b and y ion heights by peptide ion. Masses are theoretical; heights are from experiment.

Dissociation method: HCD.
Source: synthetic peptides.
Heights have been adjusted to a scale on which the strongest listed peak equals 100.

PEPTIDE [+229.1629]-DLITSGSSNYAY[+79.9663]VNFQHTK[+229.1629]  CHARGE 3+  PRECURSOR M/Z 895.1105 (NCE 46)
345.197 (I=96) [b1]
376.276 (I=61) [y1]
458.281 (I=100) [b2]
477.323 (I=74) [y2]
571.365 (I=87) [b3]
614.382 (I=40) [y3]
672.413 (I=46) [b4]
742.441 (I=9) [y4]
759.445 (I=19) [b5]
816.466 (I=23) [b6]
903.498 (I=16) [b7]
990.531 (I=8) [b8]
1003.552 (I=5) [y6]
1104.573 (I=26) [b9]

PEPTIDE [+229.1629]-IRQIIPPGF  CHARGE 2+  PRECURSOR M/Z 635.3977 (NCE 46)
166.086 (I=11) [y1]
223.108 (I=10) [y2]
320.160 (I=100) [y3]
343.254 (I=22) [b1]
370.753 (I=23) [b4^2]
417.213 (I=56) [y4]
427.295 (I=6) [b5^2]
475.821 (I=6) [b6^2]
499.355 (I=68) [b2]
627.414 (I=52) [b3]
740.498 (I=47) [b4]
853.582 (I=9) [b5]

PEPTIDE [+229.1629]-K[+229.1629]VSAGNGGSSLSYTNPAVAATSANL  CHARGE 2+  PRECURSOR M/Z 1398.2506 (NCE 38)
246.145 (I=7) [y2]
505.262 (I=3) [y5]
587.428 (I=36) [b1]
686.497 (I=17) [b2]
752.430 (I=57) [b12^2]
773.529 (I=12) [b3]
833.962 (I=22) [b13^2]
844.566 (I=16) [b4]
884.486 (I=41) [b14^2]
901.587 (I=8) [b5]
914.494 (I=4) [y10]
941.507 (I=100) [b15^2]
990.034 (I=11) [b16^2]
1015.630 (I=19) [b6]
1025.552 (I=13) [b17^2]
1072.651 (I=6) [b7]
1075.086 (I=5) [b18^2]
1129.673 (I=12) [b8]
1216.705 (I=11) [b9]
1303.737 (I=14) [b10]
1416.821 (I=13) [b11]
1503.853 (I=9) [b12]
1882.007 (I=5) [b15]

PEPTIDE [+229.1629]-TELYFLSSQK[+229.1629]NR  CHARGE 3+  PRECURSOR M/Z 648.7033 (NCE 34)
175.119 (I=53) [y1]
289.162 (I=8) [y2]
323.714 (I=8) [y3^2]
331.218 (I=29) [b1]
387.743 (I=8) [y4^2]
431.259 (I=13) [y5^2]
460.260 (I=50) [b2]
474.775 (I=16) [y6^2]
531.317 (I=16) [y7^2]
573.345 (I=71) [b3]
604.851 (I=26) [y8^2]
646.420 (I=8) [y3]
686.383 (I=32) [y9^2]
736.408 (I=100) [b4]
742.925 (I=47) [y10^2]
774.478 (I=8) [y4]
807.446 (I=32) [y11^2]
828.474 (I=13) [b10^2]
883.476 (I=61) [b5]
885.496 (I=53) [b11^2]
948.542 (I=29) [y6]
996.560 (I=13) [b6]
1061.626 (I=11) [y7]
1083.592 (I=8) [b7]
1208.695 (I=8) [y8]

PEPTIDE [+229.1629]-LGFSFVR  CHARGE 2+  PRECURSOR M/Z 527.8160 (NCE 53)
175.119 (I=100) [y1]
274.187 (I=10) [y2]
343.254 (I=31) [b1]
400.276 (I=71) [b2]
421.256 (I=5) [y3]
508.288 (I=4) [y4]
547.344 (I=61) [b3]
634.376 (I=32) [b4]
655.356 (I=2) [y5]
712.378 (I=6) [y6]
781.445 (I=2) [b5]

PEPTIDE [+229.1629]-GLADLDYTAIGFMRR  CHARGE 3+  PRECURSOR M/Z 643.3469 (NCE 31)
175.119 (I=26) [y1]
287.192 (I=3) [b1]
305.168 (I=2) [y4^2]
331.220 (I=1) [y2]
333.679 (I=5) [y5^2]
390.221 (I=7) [y6^2]
400.276 (I=4) [b2]
425.739 (I=6) [y7^2]
462.261 (I=2) [y3]
471.313 (I=5) [b3]
476.263 (I=6) [y8^2]
557.795 (I=100) [y9^2]
586.340 (I=41) [b4]
609.329 (I=2) [y4]
615.308 (I=3) [y10^2]
666.350 (I=12) [y5]
671.850 (I=36) [y11^2]
699.424 (I=7) [b5]
729.364 (I=1) [y12^2]
764.882 (I=2) [y13^2]
779.435 (I=4) [y6]
814.451 (I=46) [b6]
821.424 (I=1) [y14^2]
850.472 (I=4) [y7]
877.461 (I=10) [b14^2]
951.519 (I=2) [y8]
977.514 (I=4) [b7]
1078.562 (I=2) [b8]
1149.599 (I=3) [b9]

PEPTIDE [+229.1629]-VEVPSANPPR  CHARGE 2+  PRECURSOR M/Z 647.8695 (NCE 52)
175.119 (I=42) [y1]
272.172 (I=12) [y2]
329.239 (I=47) [b1]
369.224 (I=27) [y3]
458.281 (I=100) [b2]
483.267 (I=4) [y4]
554.305 (I=3) [y5]
557.350 (I=33) [b3]
641.337 (I=1) [y6]
654.402 (I=3) [b4]
738.389 (I=5) [y7]
741.434 (I=7) [b5]
812.472 (I=2) [b6]
837.458 (I=3) [y8]
926.514 (I=1) [b7]

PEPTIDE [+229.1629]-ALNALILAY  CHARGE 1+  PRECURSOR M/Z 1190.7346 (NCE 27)
301.207 (I=3) [b1]
414.291 (I=6) [b2]
528.334 (I=9) [b3]
599.371 (I=22) [b4]
712.456 (I=63) [b5]
825.540 (I=100) [b6]
938.624 (I=83) [b7]
1009.661 (I=65) [b8]

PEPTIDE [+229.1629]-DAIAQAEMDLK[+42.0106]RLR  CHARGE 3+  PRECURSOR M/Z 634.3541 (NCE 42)
175.119 (I=45) [y1]
222.656 (I=1) [y3^2]
288.203 (I=13) [y2]
307.708 (I=5) [y4^2]
345.197 (I=31) [b1]
364.250 (I=86) [y5^2]
416.234 (I=67) [b2]
421.764 (I=5) [y6^2]
444.304 (I=4) [y3]
487.284 (I=21) [y7^2]
529.318 (I=100) [b3]
551.805 (I=1) [y8^2]
587.324 (I=3) [y9^2]
600.355 (I=77) [b4]
614.410 (I=3) [y4]
651.353 (I=3) [y10^2]
686.872 (I=10) [y11^2]
727.494 (I=12) [y5]
728.414 (I=37) [b5]
743.414 (I=6) [y12^2]
778.932 (I=21) [y13^2]
799.451 (I=19) [b6]
807.430 (I=5) [b12^2]
842.521 (I=3) [y6]
863.972 (I=3) [b13^2]
928.494 (I=13) [b7]
973.561 (I=3) [y7]
1059.534 (I=1) [b8]
1102.604 (I=1) [y8]
1173.641 (I=2) [y9]
1174.561 (I=7) [b9]
1287.645 (I=2) [b10]

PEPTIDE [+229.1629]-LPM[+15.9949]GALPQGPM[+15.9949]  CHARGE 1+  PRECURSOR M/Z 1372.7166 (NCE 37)
166.053 (I=3) [y1]
263.106 (I=26) [y2]
320.127 (I=38) [y3]
343.254 (I=100) [b1]
440.307 (I=9) [b2]
448.186 (I=4) [y4]
545.239 (I=52) [y5]
587.342 (I=4) [b3]
644.364 (I=11) [b4]
658.323 (I=3) [y6]
715.401 (I=47) [b5]
828.485 (I=25) [b6]
1053.596 (I=3) [b8]